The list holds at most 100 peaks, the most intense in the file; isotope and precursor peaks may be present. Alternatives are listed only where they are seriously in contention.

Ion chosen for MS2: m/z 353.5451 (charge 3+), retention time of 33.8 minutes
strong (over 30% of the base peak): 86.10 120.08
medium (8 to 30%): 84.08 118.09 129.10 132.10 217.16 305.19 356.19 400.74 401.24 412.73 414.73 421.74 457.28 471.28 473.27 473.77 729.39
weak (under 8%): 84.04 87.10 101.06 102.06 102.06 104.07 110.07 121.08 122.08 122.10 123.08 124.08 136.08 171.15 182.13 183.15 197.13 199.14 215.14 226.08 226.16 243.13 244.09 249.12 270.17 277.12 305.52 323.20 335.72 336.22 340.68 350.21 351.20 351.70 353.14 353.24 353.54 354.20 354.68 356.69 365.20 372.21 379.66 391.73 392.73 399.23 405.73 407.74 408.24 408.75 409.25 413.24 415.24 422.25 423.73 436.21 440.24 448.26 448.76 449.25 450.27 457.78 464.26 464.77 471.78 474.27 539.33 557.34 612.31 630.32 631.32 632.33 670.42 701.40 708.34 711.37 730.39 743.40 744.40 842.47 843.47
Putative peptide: LERESKVVV
Match probability: 0.99
Competing matches: none close
Modifications: none; Formula: C46H83N13O15; Calculated mass: 1057.6132 Da; Intensity explained: 41%; Protein match: Sorting nexin-3 (SNX3, O60493); Protein positions: 81-89; Species: Homo sapiens
Identified fragments: imm. E-H2O = 84.04, imm. K-NH3 = 84.08, imm. L/I = 86.10, imm. L/I isotope = 87.10, imm. E = 102.06, y1 = 118.09, y2-H2O = 199.14, a2 = 215.14, y2 = 217.16, b2 = 243.13, precursor+++ = 353.54, b6++ = 372.21, b7-H2O++ = 412.73, b7-H2O++ isotope = 413.24, b7++ = 421.74, y8-H2O++ = 464.26, y8-H2O++ isotope = 464.77, b8++ = 471.28, b8++ isotope = 471.78, y8++ = 473.27, y8++ isotope = 473.77, b6 = 743.40, b6 isotope = 744.40, b7 = 842.47, b7 isotope = 843.47

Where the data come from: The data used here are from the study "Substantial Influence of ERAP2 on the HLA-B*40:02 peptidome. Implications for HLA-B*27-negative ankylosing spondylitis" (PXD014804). The sample was taken from Homo sapiens. The sample: strain: HMy2.C1R transfected with HLA-B*40:02; material: B lymphoblastoid cells; extract: HLA class I-bound peptides (W6/32 immunoaffinity, acid elution). Note that the peptides were measured with no protease digestion. Instrument = Q Exactive; fragmentation = HCD.